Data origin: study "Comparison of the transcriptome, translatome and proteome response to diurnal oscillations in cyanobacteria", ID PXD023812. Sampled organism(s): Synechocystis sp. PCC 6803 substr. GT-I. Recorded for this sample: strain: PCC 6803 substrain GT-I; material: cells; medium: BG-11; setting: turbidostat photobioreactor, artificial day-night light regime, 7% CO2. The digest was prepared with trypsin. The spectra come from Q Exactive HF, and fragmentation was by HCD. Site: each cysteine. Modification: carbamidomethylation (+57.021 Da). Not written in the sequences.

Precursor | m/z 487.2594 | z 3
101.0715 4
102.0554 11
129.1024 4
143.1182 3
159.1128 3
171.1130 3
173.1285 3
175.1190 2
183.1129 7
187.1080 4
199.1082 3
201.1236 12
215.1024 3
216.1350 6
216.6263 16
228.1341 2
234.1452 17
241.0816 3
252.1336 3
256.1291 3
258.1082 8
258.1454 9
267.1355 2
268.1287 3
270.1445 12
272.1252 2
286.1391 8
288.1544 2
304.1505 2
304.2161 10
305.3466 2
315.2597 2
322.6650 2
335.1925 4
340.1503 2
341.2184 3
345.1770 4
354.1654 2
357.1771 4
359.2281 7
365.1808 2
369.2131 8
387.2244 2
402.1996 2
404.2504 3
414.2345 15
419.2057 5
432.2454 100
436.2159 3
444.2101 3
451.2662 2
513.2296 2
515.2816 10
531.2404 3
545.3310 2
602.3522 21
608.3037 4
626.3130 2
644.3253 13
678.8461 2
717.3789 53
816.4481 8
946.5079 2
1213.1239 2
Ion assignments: y2 at 234.1452; y3 at 335.1925; y4 at 432.2454; y4^2+ at 216.6263; y5 at 545.3310; y6 at 602.3522; y7 at 717.3789; y8 at 816.4481; b2 at 201.1236; b3 at 288.1544; b4 at 387.2244; b5 at 515.2816; b6 at 644.3253; y1-H2O at 129.1024; y2-H2O at 216.1350; y4-H2O at 414.2345; b2-H2O at 183.1129; b3-H2O at 270.1445; b4-H2O at 369.2131; b6-H2O at 626.3130; a2 at 173.1285; a4 at 359.2281; int(GI-CO) at 143.1182; int(SV-CO) at 159.1128; int(GI) at 171.1130; int(SV) at 187.1080; int(PT) at 199.1082; int(VD) at 215.1024; int(VQ) at 228.1341; int(QE) at 258.1082; int(VDG) at 272.1252; int(DGI) at 286.1391; int(VQE) at 357.1771; int(SSVQ) at 402.1996; int(SVQE) at 444.2101; imm Q at 101.0715; imm E at 102.0554
Matches:
#1 LSSVQEVDGIPTSK	99%
Modifications: none
Elemental formula: C62H106N16O24
Share of listed intensity explained: 82%
Protein match: Protein MrgA (mrgA, P73321)
Location: 88-101
Organism: Synechocystis sp.
Measured neutral mass: 1458.756 Da